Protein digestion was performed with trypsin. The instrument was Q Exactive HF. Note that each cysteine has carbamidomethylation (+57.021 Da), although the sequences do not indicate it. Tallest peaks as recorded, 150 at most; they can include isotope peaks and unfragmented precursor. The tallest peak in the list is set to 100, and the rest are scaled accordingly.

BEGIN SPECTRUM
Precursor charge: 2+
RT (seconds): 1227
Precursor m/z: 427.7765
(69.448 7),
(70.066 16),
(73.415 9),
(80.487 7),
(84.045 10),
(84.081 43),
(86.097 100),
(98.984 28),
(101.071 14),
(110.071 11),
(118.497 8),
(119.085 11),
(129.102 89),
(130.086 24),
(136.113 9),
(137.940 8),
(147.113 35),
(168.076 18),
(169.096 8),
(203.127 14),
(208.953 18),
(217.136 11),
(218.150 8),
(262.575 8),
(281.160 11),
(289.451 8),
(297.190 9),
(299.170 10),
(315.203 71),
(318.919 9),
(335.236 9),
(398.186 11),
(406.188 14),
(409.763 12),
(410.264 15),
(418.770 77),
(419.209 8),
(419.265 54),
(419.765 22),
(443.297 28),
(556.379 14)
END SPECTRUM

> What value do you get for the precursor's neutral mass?
853.538 Da, i.e. (m/z − 1.00728) × 2.

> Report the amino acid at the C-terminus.
Lysine (K)

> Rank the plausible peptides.
QGLLKPAK 99%

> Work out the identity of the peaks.
147.11 (y1+) | 218.15 (y2+) | 315.20 (y3+) | 443.30 (y4+) | 556.38 (y5+) | 335.24 (y6++) | 299.17 (b3+) | 129.10 (y1-H2O+) | 130.09 (y1-NH3+) | 297.19 (y3-H2O+) | 168.08 (b2-H2O+) | 281.16 (b3-H2O+) | 101.07 (a1+) | 418.77 (precursor-H2O++) | 419.27 (precursor-NH3++) | 169.10 (internal-PA) | 70.07 (imm. P) | 84.05 (imm. Q-NH3) | 84.08 (imm. K-NH3) | 86.10 (imm. L/I) | 419.77 (precursor-NH3++ 13C)

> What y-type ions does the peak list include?
y1, y2, y3, y4, y5 and y6.

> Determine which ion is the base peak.
m/z 86.097, ion imm. L/I, the immonium ion of leucine or isoleucine.